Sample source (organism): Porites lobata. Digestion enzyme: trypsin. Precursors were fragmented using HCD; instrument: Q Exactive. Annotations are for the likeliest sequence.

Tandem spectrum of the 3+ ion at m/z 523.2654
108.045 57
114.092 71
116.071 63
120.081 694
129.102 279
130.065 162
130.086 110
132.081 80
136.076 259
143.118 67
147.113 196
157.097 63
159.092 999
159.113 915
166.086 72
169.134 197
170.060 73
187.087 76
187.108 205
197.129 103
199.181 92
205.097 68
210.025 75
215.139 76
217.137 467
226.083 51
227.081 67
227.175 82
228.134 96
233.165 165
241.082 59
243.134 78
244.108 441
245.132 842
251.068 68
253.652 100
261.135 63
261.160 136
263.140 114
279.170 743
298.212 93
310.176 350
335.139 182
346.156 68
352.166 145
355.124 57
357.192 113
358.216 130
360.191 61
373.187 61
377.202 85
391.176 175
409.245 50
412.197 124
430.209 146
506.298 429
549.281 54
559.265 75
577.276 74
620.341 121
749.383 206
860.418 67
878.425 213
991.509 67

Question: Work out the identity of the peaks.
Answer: 147.113 -> y1 +K | 310.176 -> y2 +Y | 409.245 -> y3 +V | 506.298 -> y4 +P | 253.652 -> y4++ | 620.341 -> y5 +N | 749.383 -> y6 +E | 878.425 -> y7 +E | 991.509 -> y8 +I | 187.108 -> b2 +SV | 373.187 -> b3 +W | 430.209 -> b4 +G | 577.276 -> b5 +F | 129.102 -> y1-H2O | 130.086 -> y1-NH3 | 860.418 -> y7-H2O | 412.197 -> b4-H2O | 559.265 -> b5-H2O | 159.113 -> a2 | 549.281 -> a5 | 169.134 -> int. PV-CO | 197.129 -> int. PV | 205.097 -> int. GF | 215.139 -> int. IE-CO | 233.165 -> int. FI-CO | 243.134 -> int. IE | 244.108 -> int. WG | 261.160 -> int. FI | 263.140 -> int. VY | 360.191 -> int. PVY | 391.176 -> int. WGF | 120.081 -> imm F | 136.076 -> imm Y | 159.092 -> imm W

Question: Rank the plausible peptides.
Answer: {"SVWGFIEENPVYK": 0.99}

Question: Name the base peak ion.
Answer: The peak at m/z 159.092 comes from imm W, that is, the immonium ion of tryptophan.

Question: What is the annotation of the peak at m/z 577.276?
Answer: Identity of m/z 577.276: b5 - the first 5 residues (SVWGF), charge 1+.

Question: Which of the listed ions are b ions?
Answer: b2, b3, b4 and b5.